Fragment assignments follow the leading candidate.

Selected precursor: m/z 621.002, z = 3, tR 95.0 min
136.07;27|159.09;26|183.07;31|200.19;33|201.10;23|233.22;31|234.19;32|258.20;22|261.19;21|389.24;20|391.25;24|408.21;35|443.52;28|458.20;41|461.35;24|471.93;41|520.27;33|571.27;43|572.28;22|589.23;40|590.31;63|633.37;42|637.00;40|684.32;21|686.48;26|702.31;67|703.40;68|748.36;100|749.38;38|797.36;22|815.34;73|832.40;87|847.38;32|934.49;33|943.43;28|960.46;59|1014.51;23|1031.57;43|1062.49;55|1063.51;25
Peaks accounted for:
233.22 a2
261.19 b2
389.24 b3
391.25 y3
458.20 b4-H2O
520.27 y4
571.27 b5-H2O
589.23 b5
633.37 y5
637.00 y12(2+)
684.32 y13-H2O(2+)
686.48 b6
748.36 y6
749.38 y6 iso1
847.38 y7
934.49 y8
1014.51 b10
1062.49 y10
1063.51 y10 iso1
Proposed sequence: IFQSIPIGASVDLELCR (confidence 0.99)
Elemental formula: C83H137N21O25S | Calculated mass: 1859.9815 Da | Intensity explained: 44% | From protein: Membrane-associated guanylate kinase, WW and PDZ domain-containing protein 1 (Magi1, Q6RHR9) | Location: 530-546 | Organism: Mus musculus | Order not fixed by the main ion series: I1-F2, S4-I5, G8-A9, L15-R17

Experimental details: Taxonomy: Mus musculus. Sample conditions: strain: Swiss; material: brain synaptic membrane fraction; time: postnatal day 15. The digesting enzyme was trypsin. The measurements used Orbitrap Fusion as the mass spectrometer and HCD for fragmentation. Low-resolution MS/MS; allow 0.5 m/z on fragment masses.